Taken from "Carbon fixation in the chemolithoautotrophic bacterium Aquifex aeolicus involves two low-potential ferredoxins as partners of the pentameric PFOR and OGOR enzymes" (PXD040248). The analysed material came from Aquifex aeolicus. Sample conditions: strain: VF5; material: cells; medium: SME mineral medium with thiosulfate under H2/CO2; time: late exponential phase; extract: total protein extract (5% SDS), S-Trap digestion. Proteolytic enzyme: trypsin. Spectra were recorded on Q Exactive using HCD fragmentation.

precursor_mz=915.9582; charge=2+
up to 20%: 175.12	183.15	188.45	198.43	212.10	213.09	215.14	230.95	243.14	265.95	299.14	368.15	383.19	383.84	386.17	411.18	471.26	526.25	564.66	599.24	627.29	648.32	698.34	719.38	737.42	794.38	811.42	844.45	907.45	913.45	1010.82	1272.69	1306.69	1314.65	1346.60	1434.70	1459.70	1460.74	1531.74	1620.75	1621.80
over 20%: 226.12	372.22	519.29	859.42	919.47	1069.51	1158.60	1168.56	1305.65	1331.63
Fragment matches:
* 372.22 = y3 +PQK
* 519.29 = y4 +F
* 719.38 = y6 +AE
* 919.47 = y8 +SL
* 1305.65 = y12
* 1434.70 = y13 +E
* 1620.75 = y15 +N[+0.9840]A
* 859.42 = y16^2+ +P
* 526.25 = b5
* 1459.70 = b14
* 183.15 = a2
* 907.45 = precursor-NH3^2+
ID: LPN[+0.9840]AEGESISLAEFPQK
P(correct): 95%
PTMs: deamidation on N3 | Elemental formula: C81H127N19O29 | Intensity explained: 37% | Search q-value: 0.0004 | Protein's organism: Aquifex aeolicus | Order taken from the database: N3-A4, G6-I9, S10-L11, A12-E13, P15-K17